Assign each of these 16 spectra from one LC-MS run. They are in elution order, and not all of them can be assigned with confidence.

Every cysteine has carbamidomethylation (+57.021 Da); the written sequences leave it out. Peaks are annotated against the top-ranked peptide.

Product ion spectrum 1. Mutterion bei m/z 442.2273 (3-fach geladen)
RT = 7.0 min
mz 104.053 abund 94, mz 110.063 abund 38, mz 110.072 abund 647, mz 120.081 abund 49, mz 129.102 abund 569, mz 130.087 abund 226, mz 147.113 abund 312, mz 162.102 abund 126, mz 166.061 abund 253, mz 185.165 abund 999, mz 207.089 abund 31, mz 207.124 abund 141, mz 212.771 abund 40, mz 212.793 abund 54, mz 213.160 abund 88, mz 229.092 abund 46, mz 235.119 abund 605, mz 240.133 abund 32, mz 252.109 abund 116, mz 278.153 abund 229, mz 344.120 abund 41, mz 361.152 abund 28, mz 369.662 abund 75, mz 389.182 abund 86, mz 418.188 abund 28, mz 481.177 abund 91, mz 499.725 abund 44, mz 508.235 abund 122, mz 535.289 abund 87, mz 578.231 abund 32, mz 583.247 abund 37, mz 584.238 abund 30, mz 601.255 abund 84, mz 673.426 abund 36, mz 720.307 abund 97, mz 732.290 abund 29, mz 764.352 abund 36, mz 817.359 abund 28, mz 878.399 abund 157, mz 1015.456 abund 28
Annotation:
147.113  y1 +K
278.153  y2 +M
535.289  y4 +KE
764.352  y6 +ND
878.399  y7 +N
1015.456  y8 +H
508.235  y8 2+
213.160  b2 +VI
129.102  y1-H2O
130.087  y1-NH3
389.182  y3-H2O
499.725  y8-NH3 2+
185.165  a2
207.124  internal PH-CO
229.092  internal NN
235.119  internal PH
252.109  internal HN
344.120  internal NND
481.177  internal HNND
578.231  internal PHNND
104.053  imm. M
110.072  imm. H
Sequences that fit:
- VIPHNNDKEMK, 0.99
PTMs: none | Calculated monoisotopic mass: 1323.6605 Da | Neutral mass: 1323.660 Da

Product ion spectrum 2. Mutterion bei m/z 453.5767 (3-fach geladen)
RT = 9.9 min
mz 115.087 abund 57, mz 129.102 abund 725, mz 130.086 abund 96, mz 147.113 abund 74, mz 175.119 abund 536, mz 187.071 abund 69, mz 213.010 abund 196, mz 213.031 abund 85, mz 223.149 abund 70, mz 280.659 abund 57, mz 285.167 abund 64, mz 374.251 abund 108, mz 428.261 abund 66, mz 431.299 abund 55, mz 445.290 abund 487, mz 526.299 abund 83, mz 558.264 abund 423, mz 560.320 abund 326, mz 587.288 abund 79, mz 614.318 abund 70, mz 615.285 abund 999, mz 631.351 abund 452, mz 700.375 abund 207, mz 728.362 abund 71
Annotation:
175.119  y1 +R
374.251  y3 +AK
445.290  y4 +A
223.149  y4 2+
560.320  y5 +D
280.659  y5 2+
631.351  y6 +A
285.167  b2 +RQ
558.264  b5 +ASD
615.285  b6 +G
728.362  b7 +I
428.261  y4-NH3
614.318  y6-NH3
587.288  a6
700.375  a7
187.071  internal AD
Sequences that fit:
- RQASDGIADAAKR, 0.99
PTMs: none | Calculated monoisotopic mass: 1357.7062 Da | Neutral mass: 1357.708 Da

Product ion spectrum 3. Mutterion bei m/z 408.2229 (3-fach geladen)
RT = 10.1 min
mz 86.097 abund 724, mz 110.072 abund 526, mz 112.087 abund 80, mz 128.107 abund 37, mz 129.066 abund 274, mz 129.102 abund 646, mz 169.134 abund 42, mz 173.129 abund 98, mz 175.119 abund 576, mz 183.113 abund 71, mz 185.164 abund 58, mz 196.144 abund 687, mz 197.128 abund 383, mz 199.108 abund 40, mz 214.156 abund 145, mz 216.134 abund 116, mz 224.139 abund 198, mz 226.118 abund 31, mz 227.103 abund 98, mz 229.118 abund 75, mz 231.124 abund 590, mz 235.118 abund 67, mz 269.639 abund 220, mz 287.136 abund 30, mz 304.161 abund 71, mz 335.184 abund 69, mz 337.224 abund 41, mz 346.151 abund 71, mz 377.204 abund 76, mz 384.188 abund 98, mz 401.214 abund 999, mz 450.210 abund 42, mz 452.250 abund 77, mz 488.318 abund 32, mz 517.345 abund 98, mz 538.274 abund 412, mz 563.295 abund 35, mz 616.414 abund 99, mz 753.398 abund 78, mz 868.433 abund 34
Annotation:
175.119  y1 +R
304.161  y2 +E
401.214  y3 +P
538.274  y4 +H
269.639  y4 2+
753.398  y6 +SK
377.204  y6 2+
868.433  y7 +D
287.136  y2-NH3
384.188  y3-NH3
224.139  b2-H2O
337.224  b3-H2O
452.250  b4-H2O
214.156  a2
199.108  internal PE-CO
216.134  internal SK
227.103  internal PE
229.118  internal LD
235.118  internal HP
86.097  imm. L/I
110.072  imm. H
112.087  imm. R-NH3
Sequences that fit:
- QILDSKHPER, 0.99
PTMs: none | Calculated monoisotopic mass: 1221.6466 Da | Neutral mass: 1221.647 Da

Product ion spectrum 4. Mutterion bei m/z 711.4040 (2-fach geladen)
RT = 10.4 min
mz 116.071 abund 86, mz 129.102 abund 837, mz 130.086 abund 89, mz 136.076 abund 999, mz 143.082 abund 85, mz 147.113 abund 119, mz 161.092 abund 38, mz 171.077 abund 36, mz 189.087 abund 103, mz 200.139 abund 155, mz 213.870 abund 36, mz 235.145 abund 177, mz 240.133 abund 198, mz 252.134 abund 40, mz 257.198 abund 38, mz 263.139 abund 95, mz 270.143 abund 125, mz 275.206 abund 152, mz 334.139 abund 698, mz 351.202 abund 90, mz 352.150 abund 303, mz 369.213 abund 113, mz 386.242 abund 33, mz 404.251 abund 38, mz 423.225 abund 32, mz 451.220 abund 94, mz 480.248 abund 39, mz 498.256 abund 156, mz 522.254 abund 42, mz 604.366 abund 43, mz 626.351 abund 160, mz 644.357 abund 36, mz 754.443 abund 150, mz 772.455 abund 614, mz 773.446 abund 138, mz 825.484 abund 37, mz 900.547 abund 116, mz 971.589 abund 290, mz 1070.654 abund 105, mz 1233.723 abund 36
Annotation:
147.113  y1 +K
275.206  y2 +K
404.251  y3 +E
604.366  y5 +TV
772.455  y7 +PA
900.547  y8 +K
971.589  y9 +A
1070.654  y10 +V
1233.723  y11 +Y
189.087  b2 +ST
352.150  b3 +Y
451.220  b4 +V
522.254  b5 +A
129.102  y1-H2O
130.086  y1-NH3
257.198  y2-H2O
386.242  y3-H2O
754.443  y7-H2O
171.077  b2-H2O
334.139  b3-H2O
161.092  a2
423.225  a4
200.139  internal AK
235.145  internal YV-CO
252.134  internal PAT-H2O
263.139  internal YV
270.143  internal PAT
369.213  internal PATV
498.256  internal PATVE
626.351  internal PATVEK
136.076  imm. Y
Sequences that fit:
- STYVAKPATVEKK, 0.99
PTMs: none | Calculated monoisotopic mass: 1420.7926 Da | Neutral mass: 1420.793 Da

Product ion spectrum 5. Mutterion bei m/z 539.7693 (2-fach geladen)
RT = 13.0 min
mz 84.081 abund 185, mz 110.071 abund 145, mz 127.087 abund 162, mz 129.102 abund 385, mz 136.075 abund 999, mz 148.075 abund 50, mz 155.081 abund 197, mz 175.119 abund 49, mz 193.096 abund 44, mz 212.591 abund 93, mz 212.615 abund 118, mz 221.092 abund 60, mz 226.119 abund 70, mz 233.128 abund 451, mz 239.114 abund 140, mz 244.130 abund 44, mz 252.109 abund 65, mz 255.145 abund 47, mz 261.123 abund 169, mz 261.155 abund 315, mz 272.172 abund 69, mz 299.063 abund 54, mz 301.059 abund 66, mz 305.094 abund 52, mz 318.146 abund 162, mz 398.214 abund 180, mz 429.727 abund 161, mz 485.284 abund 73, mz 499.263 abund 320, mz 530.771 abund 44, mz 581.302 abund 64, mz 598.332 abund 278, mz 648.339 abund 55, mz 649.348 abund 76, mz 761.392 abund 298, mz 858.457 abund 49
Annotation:
261.155  y2 +NK
398.214  y3 +H
499.263  y4 +T
598.332  y5 +V
761.392  y6 +Y
858.457  y7 +P
429.727  y7 2+
221.092  b2 +YG
318.146  b3 +P
129.102  y1-H2O
244.130  y2-NH3
581.302  y5-NH3
193.096  a2
530.771  prec-H2O 2+
127.087  internal GP-CO
155.081  internal GP
233.128  internal PY-CO
239.114  internal TH
252.109  internal HN
261.123  internal PY
84.081  imm. K-NH3
110.071  imm. H
136.075  imm. Y
Sequences that fit:
- YGPYVTHNK, 0.99
PTMs: none | Calculated monoisotopic mass: 1077.5243 Da | Neutral mass: 1077.524 Da

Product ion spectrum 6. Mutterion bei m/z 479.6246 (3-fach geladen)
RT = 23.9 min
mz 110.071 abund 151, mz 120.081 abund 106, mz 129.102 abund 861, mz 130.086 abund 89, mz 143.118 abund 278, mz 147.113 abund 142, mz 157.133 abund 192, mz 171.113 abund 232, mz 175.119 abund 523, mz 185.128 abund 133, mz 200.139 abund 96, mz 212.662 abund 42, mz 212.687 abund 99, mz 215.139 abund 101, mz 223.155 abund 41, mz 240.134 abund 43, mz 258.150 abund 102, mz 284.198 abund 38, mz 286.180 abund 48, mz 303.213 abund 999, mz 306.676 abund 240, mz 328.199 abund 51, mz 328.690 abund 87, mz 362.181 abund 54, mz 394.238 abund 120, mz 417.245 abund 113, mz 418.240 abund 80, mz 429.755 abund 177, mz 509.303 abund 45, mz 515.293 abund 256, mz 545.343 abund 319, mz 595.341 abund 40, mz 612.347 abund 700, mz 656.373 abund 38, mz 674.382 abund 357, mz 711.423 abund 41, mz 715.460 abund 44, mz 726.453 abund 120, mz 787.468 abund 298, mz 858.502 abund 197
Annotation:
175.119  y1 +R
303.213  y2 +K
418.240  y3 +D
515.293  y4 +P
258.150  y4 2+
612.347  y5 +P
306.676  y5 2+
200.139  b2 +AK
328.199  b3 +Q
726.453  b7
157.133  internal LA-CO
185.128  internal LA
215.139  internal TL
284.198  internal ALV
Sequences that fit:
- AKQTLALVPPDKR, 0.98
PTMs: none | Calculated monoisotopic mass: 1435.8511 Da | Neutral mass: 1435.852 Da

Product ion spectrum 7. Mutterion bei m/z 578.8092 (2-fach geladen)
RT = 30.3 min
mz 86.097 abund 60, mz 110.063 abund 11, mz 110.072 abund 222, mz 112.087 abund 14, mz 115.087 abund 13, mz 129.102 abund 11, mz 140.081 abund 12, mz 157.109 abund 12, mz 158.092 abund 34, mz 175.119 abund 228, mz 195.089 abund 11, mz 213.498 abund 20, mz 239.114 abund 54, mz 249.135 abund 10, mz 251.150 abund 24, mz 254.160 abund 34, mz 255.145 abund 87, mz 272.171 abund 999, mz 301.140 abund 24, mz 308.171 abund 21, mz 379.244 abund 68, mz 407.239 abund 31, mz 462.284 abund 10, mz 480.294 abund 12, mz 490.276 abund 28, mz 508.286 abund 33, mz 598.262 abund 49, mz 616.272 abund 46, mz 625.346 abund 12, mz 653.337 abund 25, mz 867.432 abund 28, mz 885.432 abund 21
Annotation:
175.119  y1 +R
272.171  y2 +P
407.239  b4
508.286  b5 +T
157.109  y1-H2O
158.092  y1-NH3
254.160  y2-H2O
255.145  y2-NH3
490.276  b5-H2O
653.337  b6-H2O
867.432  b8-H2O
129.102  a2
379.244  a4
480.294  a5
239.114  internal HT
251.150  internal LH
308.171  internal GLH
86.097  imm. L/I
110.072  imm. H
112.087  imm. R-NH3
Sequences that fit:
- VGLHTYVDPR, 0.90
PTMs: none | Calculated monoisotopic mass: 1155.6037 Da | Neutral mass: 1155.604 Da

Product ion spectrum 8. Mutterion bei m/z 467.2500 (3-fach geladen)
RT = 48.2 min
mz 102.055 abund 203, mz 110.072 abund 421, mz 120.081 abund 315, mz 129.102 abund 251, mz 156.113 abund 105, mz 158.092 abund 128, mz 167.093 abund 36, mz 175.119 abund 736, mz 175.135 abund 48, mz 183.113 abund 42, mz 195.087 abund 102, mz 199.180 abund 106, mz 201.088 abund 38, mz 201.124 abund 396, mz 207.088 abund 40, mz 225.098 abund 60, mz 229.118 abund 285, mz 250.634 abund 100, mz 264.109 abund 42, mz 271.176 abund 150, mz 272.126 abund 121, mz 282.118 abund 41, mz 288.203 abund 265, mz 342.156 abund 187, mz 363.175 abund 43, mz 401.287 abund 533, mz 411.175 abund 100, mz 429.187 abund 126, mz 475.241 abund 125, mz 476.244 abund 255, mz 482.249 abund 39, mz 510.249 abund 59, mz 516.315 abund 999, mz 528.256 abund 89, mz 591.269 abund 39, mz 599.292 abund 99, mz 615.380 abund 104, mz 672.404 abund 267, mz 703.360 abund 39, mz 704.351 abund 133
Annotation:
175.119  y1 +R
288.203  y2 +I
401.287  y3 +L
516.315  y4 +D
615.380  y5 +V
672.404  y6 +G
342.156  b3 +FGH
429.187  b4 +S
528.256  b5 +V
599.292  b6 +A
158.092  y1-NH3
271.176  y2-NH3
411.175  b4-H2O
510.249  b5-H2O
167.093  internal GH-CO
195.087  internal GH
201.088  internal AE
201.124  internal DL-CO
207.088  internal HS-H2O
225.098  internal HS
229.118  internal DL
264.109  internal GHS-H2O
272.126  internal GVD
282.118  internal GHS
102.055  imm. E
110.072  imm. H
120.081  imm. F
Sequences that fit:
- FGHSVAEGVDLIR, 0.99
PTMs: none | Calculated monoisotopic mass: 1398.7256 Da | Neutral mass: 1398.728 Da

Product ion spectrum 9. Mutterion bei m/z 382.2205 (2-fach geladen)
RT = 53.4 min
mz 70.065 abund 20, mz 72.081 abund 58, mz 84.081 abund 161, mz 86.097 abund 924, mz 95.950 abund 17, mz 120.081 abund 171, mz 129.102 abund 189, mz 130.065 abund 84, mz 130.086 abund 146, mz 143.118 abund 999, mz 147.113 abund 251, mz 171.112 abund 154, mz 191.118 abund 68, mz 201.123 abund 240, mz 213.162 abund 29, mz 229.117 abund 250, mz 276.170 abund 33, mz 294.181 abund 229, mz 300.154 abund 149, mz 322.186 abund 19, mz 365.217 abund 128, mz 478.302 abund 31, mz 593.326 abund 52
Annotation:
147.113  y1 +K
294.181  y2 +F
365.217  y3 +A
478.302  y4 +I
593.326  y5 +D
171.112  b2 +GL
129.102  y1-H2O
130.086  y1-NH3
276.170  y2-H2O
143.118  a2
201.123  internal LD-CO
229.117  internal LD
300.154  internal DIA
84.081  imm. K-NH3
86.097  imm. L/I
120.081  imm. F
Sequences that fit:
- GLDIAFK, 0.99
PTMs: none | Calculated monoisotopic mass: 762.4276 Da | Neutral mass: 762.426 Da

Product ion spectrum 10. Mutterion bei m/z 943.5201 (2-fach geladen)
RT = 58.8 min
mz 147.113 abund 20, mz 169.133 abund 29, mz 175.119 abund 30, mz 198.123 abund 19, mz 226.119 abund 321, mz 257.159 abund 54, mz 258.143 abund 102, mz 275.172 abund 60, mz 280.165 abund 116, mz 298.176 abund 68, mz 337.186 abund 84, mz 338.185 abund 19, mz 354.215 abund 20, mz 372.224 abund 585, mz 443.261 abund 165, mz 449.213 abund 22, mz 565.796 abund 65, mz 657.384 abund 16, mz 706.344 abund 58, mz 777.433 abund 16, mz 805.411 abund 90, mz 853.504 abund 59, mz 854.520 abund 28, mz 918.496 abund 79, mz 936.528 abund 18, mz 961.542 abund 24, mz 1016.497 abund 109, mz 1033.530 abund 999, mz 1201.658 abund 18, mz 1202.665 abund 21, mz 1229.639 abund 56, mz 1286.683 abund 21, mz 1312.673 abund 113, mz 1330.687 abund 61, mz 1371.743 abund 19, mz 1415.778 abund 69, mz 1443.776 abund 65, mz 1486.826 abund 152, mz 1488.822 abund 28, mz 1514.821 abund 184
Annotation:
147.113  y1 +K
275.172  y2 +Q
372.224  y3 +P
443.261  y4 +A
657.384  y6 +TI
853.504  y8 +PV
449.213  b3 +RYE
706.344  b6 +SGI
805.411  b7 +V
918.496  b8 +L
1033.530  b9 +D
565.796  b10 2+ +P
1229.639  b11 +V
1330.687  b12 +T
1443.776  b13 +I
1514.821  b14 +A
257.159  y2-H2O
258.143  y2-NH3
354.215  y3-H2O
1016.497  b9-NH3
1312.673  b12-H2O
1201.658  a11
1415.778  a13
1486.826  a14
198.123  internal PQ-CO
226.119  internal PQ
280.165  internal PVT-H2O
298.176  internal PVT
1202.665  a11 iso1
Sequences that fit:
- RYESGIVLDPVTIAPQK, 0.99
PTMs: none | Calculated monoisotopic mass: 1885.0309 Da | Neutral mass: 1885.026 Da

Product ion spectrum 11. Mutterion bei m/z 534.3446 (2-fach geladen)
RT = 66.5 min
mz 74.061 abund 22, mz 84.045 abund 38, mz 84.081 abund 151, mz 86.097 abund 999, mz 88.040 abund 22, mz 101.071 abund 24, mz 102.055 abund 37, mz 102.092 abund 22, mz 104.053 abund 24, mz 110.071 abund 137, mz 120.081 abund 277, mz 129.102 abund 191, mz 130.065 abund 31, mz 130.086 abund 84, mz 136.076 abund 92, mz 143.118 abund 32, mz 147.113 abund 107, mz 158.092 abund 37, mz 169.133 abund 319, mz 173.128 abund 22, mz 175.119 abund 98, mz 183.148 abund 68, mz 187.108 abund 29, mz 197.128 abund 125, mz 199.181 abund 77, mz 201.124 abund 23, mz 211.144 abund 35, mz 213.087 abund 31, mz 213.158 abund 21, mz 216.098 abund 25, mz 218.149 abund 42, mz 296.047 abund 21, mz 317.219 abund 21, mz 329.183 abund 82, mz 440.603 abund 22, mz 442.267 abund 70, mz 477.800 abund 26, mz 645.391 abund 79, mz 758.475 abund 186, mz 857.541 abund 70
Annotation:
147.113  y1 +K
218.149  y2 +A
317.219  y3 +V
645.391  y6 +TNL
758.475  y7 +L
857.541  y8 +V
477.800  y9 2+ +P
211.144  b2 +IP
129.102  y1-H2O
130.086  y1-NH3
201.124  y2-NH3
183.148  a2
169.133  internal PV-CO
197.128  internal PV
213.158  internal VL
216.098  internal TN
329.183  internal LTN
442.267  internal LTNL
74.061  imm. T
84.081  imm. K-NH3
86.097  imm. L/I
Sequences that fit:
- IPVLTNLVAK, 0.99
PTMs: none | Calculated monoisotopic mass: 1066.6750 Da | Neutral mass: 1066.675 Da

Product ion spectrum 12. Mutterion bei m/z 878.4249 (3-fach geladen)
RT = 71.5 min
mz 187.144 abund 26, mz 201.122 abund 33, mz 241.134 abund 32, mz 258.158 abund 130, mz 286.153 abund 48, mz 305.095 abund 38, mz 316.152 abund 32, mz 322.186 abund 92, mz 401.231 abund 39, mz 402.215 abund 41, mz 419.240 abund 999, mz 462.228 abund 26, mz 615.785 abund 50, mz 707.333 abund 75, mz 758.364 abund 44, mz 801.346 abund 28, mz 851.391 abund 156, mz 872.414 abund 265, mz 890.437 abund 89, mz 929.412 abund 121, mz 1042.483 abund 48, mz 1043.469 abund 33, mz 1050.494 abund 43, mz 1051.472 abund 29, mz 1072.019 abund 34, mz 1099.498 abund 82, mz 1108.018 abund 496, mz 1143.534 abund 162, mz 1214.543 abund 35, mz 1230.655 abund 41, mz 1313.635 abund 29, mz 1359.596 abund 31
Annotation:
322.186  y2 +FR
419.240  y3 +P
890.437  y7
286.153  b2 +WV
872.414  b7
615.785  b11 2+
1359.596  b12 +E
758.364  b13 2+ +R
1050.494  b18 2+
1108.018  b19 2+ +D
402.215  y3-NH3
1099.498  b19-NH3 2+
258.158  a2
Sequences that fit:
- WVIDSRDEATGERLDNLEDPFR, 0.90
PTMs: none | Calculated monoisotopic mass: 2632.2518 Da | Neutral mass: 2632.253 Da

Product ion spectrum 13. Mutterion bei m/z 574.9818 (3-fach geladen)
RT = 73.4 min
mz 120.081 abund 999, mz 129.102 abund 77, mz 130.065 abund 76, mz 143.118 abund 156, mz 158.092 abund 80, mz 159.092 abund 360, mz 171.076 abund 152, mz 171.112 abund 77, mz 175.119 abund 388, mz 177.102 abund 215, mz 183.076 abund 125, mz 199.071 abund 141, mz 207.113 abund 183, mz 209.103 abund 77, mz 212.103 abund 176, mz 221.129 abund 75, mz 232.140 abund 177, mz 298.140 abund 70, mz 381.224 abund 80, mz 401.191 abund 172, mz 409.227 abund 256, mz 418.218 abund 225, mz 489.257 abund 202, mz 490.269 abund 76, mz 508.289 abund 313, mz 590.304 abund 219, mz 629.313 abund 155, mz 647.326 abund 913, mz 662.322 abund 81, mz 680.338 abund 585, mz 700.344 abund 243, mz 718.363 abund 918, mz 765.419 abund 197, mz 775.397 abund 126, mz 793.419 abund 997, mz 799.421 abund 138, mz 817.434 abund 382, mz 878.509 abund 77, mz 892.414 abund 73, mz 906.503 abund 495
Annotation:
175.119  y1 +R
232.140  y2 +G
418.218  y3 +W
489.257  y4 +A
590.304  y5 +T
647.326  y6 +G
718.363  y7 +A
817.434  y8 +V
508.289  b5
680.338  b7 +GD
793.419  b8 +I
906.503  b9 +I
158.092  y1-NH3
401.191  y3-NH3
629.313  y6-H2O
799.421  y8-H2O
662.322  b7-H2O
878.509  a9
143.118  internal VA-CO
171.112  internal VA
159.092  imm. W
Sequences that fit:
- GTLHVGDIIVAGTAWGR, 0.99
PTMs: none | Calculated monoisotopic mass: 1721.9213 Da | Neutral mass: 1721.924 Da

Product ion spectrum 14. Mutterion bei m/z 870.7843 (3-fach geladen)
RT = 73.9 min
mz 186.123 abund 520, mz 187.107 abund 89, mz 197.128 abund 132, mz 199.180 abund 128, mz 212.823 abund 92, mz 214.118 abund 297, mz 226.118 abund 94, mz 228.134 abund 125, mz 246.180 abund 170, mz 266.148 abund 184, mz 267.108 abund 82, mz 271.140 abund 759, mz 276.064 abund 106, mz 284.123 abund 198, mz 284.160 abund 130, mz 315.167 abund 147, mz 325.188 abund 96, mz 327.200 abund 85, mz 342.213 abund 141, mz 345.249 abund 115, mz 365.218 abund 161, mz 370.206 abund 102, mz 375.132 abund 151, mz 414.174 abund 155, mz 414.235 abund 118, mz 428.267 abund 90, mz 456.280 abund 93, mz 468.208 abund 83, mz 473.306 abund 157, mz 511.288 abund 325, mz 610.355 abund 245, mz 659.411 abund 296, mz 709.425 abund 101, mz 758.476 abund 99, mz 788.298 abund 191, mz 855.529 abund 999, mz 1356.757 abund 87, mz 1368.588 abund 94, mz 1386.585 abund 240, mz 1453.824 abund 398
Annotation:
246.180  y2 +VK
345.249  y3 +V
473.306  y4 +Q
659.411  y6 +SV
758.476  y7 +V
855.529  y8 +P
428.267  y8 2+
1453.824  y14
271.140  b3 +GVN
370.206  b4 +V
456.280  y4-NH3
468.208  b5-NH3
342.213  a4
186.123  internal VN-CO
187.107  internal VS
197.128  internal PV
214.118  internal VN
228.134  internal VQ
266.148  internal PVS-H2O
267.108  internal EH
276.064  internal DC
284.123  internal PGE
284.160  internal PVS
315.167  internal SVQ
327.200  internal VQV
375.132  internal VDC
414.174  internal FEH
414.235  internal VSVQ
511.288  internal PVSVQ
610.355  internal PVSVQV
Sequences that fit:
- GVNVDCVFEHPGETTIPVSVQVVK, 0.90
PTMs: only the fixed ones | Calculated monoisotopic mass: 2609.3159 Da | Neutral mass: 2609.331 Da

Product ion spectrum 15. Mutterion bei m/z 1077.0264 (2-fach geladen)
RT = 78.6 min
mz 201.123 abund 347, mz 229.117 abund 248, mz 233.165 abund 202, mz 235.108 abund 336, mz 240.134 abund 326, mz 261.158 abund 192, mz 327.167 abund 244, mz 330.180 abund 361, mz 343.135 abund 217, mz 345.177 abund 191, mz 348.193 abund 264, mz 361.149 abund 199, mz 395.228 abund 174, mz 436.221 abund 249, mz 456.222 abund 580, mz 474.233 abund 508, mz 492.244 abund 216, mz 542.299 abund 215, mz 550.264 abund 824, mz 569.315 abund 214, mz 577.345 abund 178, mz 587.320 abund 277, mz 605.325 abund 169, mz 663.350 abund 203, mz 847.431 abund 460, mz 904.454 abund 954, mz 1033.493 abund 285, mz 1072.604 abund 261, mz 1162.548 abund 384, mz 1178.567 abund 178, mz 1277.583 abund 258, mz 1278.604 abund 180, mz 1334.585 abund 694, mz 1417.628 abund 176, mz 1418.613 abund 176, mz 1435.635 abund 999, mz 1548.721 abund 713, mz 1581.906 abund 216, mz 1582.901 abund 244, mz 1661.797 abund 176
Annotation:
436.221  y4
550.264  y5 +N
663.350  y6 +I
847.431  y8 +PS
904.454  y9 +G
1033.493  y10 +E
1162.548  y11 +E
1334.585  y13 +GD
1435.635  y14 +T
1548.721  y15 +I
1661.797  y16 +I
345.177  b4
492.244  b5 +F
605.325  b6 +I
1417.628  y14-H2O
1418.613  y14-NH3
240.134  b3-H2O
327.167  b4-H2O
474.233  b5-H2O
587.320  b6-H2O
201.123  internal SL
233.165  internal FI-CO
235.108  internal SF
261.158  internal FI
330.180  internal LSF-H2O
348.193  internal LSF
Sequences that fit:
- GSLSFIITGDEEGPSINGTMK, 0.65
- GSLSFLITGDEEGPSINGTMK, 0.35
Neutral mass: 2152.038 Da

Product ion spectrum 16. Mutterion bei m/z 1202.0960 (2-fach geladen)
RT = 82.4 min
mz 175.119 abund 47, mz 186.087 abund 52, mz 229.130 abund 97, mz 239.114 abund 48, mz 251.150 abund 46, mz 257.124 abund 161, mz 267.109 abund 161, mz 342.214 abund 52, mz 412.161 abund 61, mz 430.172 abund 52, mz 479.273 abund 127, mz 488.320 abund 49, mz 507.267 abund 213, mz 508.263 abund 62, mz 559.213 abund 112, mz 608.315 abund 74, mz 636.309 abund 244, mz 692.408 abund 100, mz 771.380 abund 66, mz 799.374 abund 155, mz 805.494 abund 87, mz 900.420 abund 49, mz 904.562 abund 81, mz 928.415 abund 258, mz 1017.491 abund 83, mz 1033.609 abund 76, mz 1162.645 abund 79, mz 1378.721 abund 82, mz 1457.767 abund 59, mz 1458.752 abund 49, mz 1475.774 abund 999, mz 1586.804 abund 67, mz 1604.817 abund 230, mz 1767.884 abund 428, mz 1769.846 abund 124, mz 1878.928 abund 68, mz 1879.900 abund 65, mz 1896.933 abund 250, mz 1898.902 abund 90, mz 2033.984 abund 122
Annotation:
175.119  y1 +R
488.320  y4 +LLS
692.408  y6 +GF
805.494  y7 +L
904.562  y8 +V
1033.609  y9 +E
Sequences that fit:
- GATAIHEYEPGEDEVLGFLLSR, 0.90
PTMs: none | Calculated monoisotopic mass: 2402.1754 Da | Neutral mass: 2402.177 Da

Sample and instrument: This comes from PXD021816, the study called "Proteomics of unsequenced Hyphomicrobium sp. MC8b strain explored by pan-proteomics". Derived from Hyphomicrobium sp. MC8b. Differential label-free shotgun proteomics of the unsequenced dichloromethane-degrading bacterium Hyphomicrobium sp. MC8b grown with dichloromethane or methanol as sole carbon source (five biological replicates each in the study), searched against a pan-proteome database of 13 Hyphomicrobium genomes. The aim was to identify proteins needed for dichloromethane degradation, notably the DcmA dehalogenase. Sample conditions: strain: MC8b; material: cells; medium: mineral minimal medium; time: exponential phase; genome: PRJEB40967. Proteins were digested with trypsin. Instrument used: Q Exactive HF.